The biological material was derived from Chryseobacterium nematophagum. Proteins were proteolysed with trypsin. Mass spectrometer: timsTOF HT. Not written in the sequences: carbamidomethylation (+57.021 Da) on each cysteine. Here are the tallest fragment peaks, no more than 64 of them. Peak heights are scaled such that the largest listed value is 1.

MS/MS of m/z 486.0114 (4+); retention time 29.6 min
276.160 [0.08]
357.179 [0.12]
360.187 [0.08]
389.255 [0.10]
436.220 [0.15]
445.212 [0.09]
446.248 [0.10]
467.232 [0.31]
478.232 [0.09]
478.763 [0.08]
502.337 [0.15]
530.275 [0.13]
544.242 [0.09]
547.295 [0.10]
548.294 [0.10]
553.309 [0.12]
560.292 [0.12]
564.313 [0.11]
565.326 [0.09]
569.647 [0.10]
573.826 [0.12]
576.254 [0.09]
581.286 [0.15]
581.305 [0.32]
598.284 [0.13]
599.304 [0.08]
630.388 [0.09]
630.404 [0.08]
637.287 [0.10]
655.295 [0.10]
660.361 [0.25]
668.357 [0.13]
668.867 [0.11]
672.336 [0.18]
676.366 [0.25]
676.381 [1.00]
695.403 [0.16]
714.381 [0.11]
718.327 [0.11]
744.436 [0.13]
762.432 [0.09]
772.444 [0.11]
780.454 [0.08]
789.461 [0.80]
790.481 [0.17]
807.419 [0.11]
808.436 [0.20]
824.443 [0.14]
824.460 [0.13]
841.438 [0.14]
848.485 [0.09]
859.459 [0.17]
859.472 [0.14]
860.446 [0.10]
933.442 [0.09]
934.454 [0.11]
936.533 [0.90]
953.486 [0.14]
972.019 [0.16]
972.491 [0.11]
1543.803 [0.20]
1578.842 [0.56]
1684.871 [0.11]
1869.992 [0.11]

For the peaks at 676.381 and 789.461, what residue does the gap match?
Subtraction gives 113.080, which matches the residue mass of leucine or isoleucine (L/I) (113.084).

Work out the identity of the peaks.
y2 (276.160), y5 (676.381), y6 (789.461), y7 (936.533), y11^2+ (668.357), y13 (1578.842), y14^3+ (569.647), y15 (1869.992), b4 (478.232), y6-17 (772.444), y9-17^2+ (573.826), b8-17^2+ (445.212), b14-18^2+ (824.443), internal FRPE (530.275)

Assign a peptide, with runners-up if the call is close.
AYKDKDGQVFLFRPEK
Probability: 99%